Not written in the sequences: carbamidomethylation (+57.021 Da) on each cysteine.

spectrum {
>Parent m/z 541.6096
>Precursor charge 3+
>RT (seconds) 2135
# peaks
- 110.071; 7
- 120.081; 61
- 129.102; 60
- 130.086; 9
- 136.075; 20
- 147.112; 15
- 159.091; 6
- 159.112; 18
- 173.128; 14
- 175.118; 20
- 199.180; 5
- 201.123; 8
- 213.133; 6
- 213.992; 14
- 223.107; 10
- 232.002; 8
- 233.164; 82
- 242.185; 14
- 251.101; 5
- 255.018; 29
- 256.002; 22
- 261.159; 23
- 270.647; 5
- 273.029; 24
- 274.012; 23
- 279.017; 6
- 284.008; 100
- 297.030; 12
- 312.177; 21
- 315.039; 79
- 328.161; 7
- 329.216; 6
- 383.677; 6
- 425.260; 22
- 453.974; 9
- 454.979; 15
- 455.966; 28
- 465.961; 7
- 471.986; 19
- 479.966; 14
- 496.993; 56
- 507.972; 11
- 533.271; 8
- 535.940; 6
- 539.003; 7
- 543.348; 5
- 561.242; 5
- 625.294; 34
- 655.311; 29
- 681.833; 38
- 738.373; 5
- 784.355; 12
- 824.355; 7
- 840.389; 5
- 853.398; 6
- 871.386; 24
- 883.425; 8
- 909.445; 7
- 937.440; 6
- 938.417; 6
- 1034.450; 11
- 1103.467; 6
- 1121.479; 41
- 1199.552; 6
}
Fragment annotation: imm(H) = 110.071; imm(F) = 120.081; imm(Y) = 136.075; y(1) = 175.118; y(3)^2 = 213.133; int. SY-CO = 223.107; a(2) = 233.164; int. IK = 242.185; int. SY = 251.101; b(2) = 261.159; y(4)^2 = 270.647; y(2) = 312.177; y(5)^2 = 328.161; int. IKS = 329.216; y(6)-H2O^2 = 383.677; y(3) = 425.260; y(9)^2 = 561.242; y(10)^2 = 625.294; y(5) = 655.311; y(11)^2 = 681.833; y(12)^2 = 738.373; y(6) = 784.355; y(7) = 871.386; y(8) = 1034.450; y(9)-H2O = 1103.467; y(9) = 1121.479
Candidates, best first:
#1 FIIKSYSEDDIHR 99%
Modified residues: none
Elemental formula: C73H111N19O23
Monoisotopic mass: 1621.8100 Da
Precursor error: -1.9 ppm
Bond coverage: 12 of 12
Neutral mass: 1621.807 Da
Order not shown by the fragments: none

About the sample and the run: Sample origin: Homo sapiens. Fragment ions were generated by HCD.